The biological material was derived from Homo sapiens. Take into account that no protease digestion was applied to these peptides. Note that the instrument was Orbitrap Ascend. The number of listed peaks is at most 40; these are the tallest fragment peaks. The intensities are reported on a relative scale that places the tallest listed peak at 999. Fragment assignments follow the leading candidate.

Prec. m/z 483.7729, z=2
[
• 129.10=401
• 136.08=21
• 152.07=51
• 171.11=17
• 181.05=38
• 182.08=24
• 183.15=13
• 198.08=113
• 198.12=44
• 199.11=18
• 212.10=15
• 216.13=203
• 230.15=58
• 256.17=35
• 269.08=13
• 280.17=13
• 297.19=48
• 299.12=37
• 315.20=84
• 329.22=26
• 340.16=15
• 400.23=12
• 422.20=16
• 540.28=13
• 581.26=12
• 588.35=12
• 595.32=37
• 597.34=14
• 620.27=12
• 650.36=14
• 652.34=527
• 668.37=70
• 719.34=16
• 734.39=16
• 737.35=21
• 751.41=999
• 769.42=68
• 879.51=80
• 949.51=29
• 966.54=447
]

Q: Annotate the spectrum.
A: 136.08 is Y immonium, 171.11 is int LG, 182.08 is y1, 198.12 is b2-H2O, 199.11 is b2-NH3, 216.13 is b2, 297.19 is b3-H2O, 315.20 is b3, 400.23 is int VGSR, 595.32 is y5, 652.34 is y6, 734.39 is y7-NH3, 751.41 is y7, 879.51 is y8, 966.54 is p

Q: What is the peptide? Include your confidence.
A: SKVGSRLGY - almost certain, 99%

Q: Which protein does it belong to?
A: Lysine-specific demethylase 5A (KDM5A, P29375), residues 140 to 148.

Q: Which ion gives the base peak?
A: The signal at m/z 751.41 is annotated y7: the last 7 residues (VGSRLGY), charge 1+.

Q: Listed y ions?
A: y1, y5, y6, y7 and y8.